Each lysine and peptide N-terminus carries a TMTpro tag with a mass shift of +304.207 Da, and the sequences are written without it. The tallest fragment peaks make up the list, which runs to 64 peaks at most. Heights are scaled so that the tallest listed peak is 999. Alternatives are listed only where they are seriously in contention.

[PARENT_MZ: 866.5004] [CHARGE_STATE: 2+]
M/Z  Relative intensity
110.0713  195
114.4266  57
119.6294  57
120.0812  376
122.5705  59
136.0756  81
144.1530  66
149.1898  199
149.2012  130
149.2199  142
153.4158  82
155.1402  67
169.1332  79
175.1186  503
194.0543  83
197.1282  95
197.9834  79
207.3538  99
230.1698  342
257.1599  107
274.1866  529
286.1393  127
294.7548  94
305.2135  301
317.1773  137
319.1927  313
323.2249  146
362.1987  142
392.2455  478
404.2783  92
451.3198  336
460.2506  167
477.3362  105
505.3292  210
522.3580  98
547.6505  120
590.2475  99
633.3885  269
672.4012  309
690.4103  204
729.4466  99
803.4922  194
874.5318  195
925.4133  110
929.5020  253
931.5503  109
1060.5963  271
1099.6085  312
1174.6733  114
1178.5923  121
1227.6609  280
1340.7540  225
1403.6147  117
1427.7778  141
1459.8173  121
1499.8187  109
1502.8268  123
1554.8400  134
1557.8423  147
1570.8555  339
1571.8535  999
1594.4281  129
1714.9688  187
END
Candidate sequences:
1. SLQGLAGEIVGEVR: confident
Formula: C69[13C]7H131N19[15N]2O24
Monoisotopic mass: 1730.9851 Da
Intensity explained: 43%
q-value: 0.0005
Protein match: Regulator of microtubule dynamics protein 3 (Rmdn3, Q3UJU9)
Measured neutral mass: 1730.986 Da
Order not fixed by the main ion series: I9-V10, G11-E12
Peak labels: 175.1186: y1; 257.1599: y2-NH3; 274.1866: y2; 286.1393: VGE internal; 305.2135: intact tag; 392.2455: b1; 460.2506: y4; 477.3362: a2; 505.3292: b2; 633.3885: b3; 672.4012: y6; 690.4103: b4; 803.4922: b5; 874.5318: b6; 929.5020: y9; 931.5503: b7; 1060.5963: b8; 1099.6085: y11; 1227.6609: y12; 1340.7540: y13

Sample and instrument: Sample species: Mus musculus. Recorded for this sample: strain: C57BL/6J; genotype: wild type; mixed in run: ages 6, 15, 24 and 30 months. The protease here was trypsin. Instrument | Orbitrap Fusion Lumos.